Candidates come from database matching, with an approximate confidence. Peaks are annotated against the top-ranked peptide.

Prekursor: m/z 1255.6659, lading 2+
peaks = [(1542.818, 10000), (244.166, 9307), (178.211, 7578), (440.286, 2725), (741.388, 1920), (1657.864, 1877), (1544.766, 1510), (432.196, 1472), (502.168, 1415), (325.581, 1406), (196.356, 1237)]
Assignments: y2+ at 244.17 | y4+ at 440.29 | b8+ at 741.39 | y14+ at 1542.82
Rank 1: AIQGSGLNLNPQQDGTTLYVPVPK
Conf.: uncertain, 60%
Observed mass: 2509.317 Da

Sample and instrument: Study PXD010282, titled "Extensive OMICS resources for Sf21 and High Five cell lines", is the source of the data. Species listed for the study: Spodoptera frugiperda and Trichoplusia ni. Recorded for this sample: strain: High Five; material: cells; extract: tryptic peptides, high pH reversed-phase prefractionated; method: MaxQuant Andromeda peak list, HCD FTMS. The digestion used trypsin. Fragment peaks have been charge-reduced to 1+ wherever their charge could be determined.